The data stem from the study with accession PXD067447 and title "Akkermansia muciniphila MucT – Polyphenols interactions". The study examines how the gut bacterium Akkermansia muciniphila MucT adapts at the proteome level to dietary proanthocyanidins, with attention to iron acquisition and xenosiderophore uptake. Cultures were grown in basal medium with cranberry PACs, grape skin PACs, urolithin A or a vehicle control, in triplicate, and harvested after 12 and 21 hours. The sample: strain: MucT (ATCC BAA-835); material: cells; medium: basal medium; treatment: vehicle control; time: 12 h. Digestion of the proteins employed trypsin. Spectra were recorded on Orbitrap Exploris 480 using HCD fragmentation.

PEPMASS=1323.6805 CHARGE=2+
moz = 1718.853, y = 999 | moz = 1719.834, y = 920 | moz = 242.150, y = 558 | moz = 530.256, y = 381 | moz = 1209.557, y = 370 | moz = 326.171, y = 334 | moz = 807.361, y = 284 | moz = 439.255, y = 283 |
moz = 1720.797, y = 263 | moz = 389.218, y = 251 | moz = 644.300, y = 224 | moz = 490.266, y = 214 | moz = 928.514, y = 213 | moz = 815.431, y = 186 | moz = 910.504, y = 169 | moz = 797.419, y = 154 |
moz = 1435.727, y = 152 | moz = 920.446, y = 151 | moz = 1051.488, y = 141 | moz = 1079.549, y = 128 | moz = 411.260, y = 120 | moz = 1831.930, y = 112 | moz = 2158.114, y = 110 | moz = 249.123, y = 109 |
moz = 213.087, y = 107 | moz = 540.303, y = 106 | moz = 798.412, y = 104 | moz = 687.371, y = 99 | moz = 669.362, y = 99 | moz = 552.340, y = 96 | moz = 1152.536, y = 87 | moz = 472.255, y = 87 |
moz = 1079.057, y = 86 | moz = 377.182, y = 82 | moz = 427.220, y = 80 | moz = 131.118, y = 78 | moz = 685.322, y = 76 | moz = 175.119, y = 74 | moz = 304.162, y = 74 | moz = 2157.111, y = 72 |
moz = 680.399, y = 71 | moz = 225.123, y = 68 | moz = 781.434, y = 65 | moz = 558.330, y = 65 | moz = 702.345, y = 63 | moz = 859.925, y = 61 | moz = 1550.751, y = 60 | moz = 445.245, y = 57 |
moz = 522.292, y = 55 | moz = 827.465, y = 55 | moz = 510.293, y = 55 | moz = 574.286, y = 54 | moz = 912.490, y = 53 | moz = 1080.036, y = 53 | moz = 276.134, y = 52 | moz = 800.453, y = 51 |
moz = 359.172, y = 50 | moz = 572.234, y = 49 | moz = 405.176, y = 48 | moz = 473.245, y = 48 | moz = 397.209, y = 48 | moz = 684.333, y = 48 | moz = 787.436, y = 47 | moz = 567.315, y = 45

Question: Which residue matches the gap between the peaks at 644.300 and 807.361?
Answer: Difference 163.061, in line with tyrosine (Y) (residue mass 163.063).

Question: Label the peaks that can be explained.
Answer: [(175.119, "y1 +R"), (304.162, "y2 +E"), (530.256, "y4 +PE"), (644.300, "y5 +N"), (807.361, "y6 +Y"), (920.446, "y7 +I"), (1051.488, "y8 +M"), (1152.536, "y9 +T"), (1209.557, "y10 +G"), (1435.727, "y12 +LL"), (1550.751, "y13 +D"), (1718.853, "y15 +PA"), (859.925, "y15^2+"), (1831.930, "y16 +L"), (1079.057, "y19^2+ +PDL"), (242.150, "b2 +IQ"), (389.218, "b3 +F"), (490.266, "b4 +T"), (702.345, "b6 +PD"), (815.431, "b7 +L"), (928.514, "b8 +L"), (225.123, "b2-NH3"), (472.255, "b4-H2O"), (473.245, "b4-NH3"), (684.333, "b6-H2O"), (685.322, "b6-NH3"), (797.419, "b7-H2O"), (910.504, "b8-H2O"), (787.436, "a7"), (213.087, "internal PD"), (249.123, "internal FT"), (276.134, "internal QF"), (326.171, "internal PDL"), (359.172, "internal QFT-H2O"), (377.182, "internal QFT"), (397.209, "internal LPAD"), (427.220, "internal TPDL"), (439.255, "internal PDLL"), (510.293, "internal PADLL"), (567.315, "internal PADLLG")]

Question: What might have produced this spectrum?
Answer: IQFTPDLLPADLLGTMIYNPEER [high, 99%]

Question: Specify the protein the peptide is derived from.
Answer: ATPase associated with various cellular activities AAA_3 (Amuc_1781, B2UMP3), residues 76 to 98.

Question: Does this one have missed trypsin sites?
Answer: None were missed.

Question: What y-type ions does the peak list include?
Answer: y1, y2, y4, y5, y6, y7, y8, y9, y10, y12, y13, y15, y16 and y19.

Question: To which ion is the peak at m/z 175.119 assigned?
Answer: The annotation at m/z 175.119 is y1, which stands for the last residue (R), charge 1+.